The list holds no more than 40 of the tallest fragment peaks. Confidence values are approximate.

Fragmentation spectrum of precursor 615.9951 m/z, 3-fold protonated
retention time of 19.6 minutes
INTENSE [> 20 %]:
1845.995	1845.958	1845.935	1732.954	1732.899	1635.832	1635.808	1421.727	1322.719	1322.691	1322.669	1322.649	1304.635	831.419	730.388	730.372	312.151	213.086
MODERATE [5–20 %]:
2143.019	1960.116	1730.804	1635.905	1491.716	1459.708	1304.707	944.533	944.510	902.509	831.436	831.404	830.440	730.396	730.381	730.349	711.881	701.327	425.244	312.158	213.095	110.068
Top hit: IPDVVPGSHLTPIERES
Reliability: fairly high
Calculated monoisotopic mass: 1844.9632 Da; Precursor error: +0.1 ppm; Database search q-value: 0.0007; Protein match: Interferon gamma receptor 1 (IFNGR1, P15260); Protein's organism: Homo sapiens; Measured neutral mass: 1844.963 Da; Order taken from the database: D3-V4, P6-H9, P12-S17
Fragment matches:
- y6+, 730.372
- y7+ +T, 831.419
- y8+ +L, 944.510
- y12+, 1322.669
- y13+ +V, 1421.727
- y15+ +DV, 1635.832
- y16+ +P, 1732.899
- b4+, 425.244
- y12-H2O+, 1304.635
- prec+, 1845.958
- internal-PDV, 312.158

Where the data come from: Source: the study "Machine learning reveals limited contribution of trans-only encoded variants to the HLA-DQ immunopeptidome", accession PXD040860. Derived from Homo sapiens. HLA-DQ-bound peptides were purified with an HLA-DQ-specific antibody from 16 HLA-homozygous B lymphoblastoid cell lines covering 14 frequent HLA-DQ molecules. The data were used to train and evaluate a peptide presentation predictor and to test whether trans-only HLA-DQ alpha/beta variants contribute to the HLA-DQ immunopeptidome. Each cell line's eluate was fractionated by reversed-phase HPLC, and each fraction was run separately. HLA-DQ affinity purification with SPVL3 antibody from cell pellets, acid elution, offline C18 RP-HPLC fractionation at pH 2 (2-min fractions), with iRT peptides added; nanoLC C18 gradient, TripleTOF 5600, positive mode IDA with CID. Conditions of this sample: run type: fraction series; strain: IHW09031; material: HLA-homozygous B lymphoblastoid cells; medium: RPMI with 15% fetal bovine serum and sodium pyruvate; extract: HLA-DQ-bound peptides (SPVL3 antibody affinity eluate); fraction: RP-HPLC fraction 20. The spectra come from peptides that were not subjected to protease digestion. Spectra were acquired on TripleTOF 5600.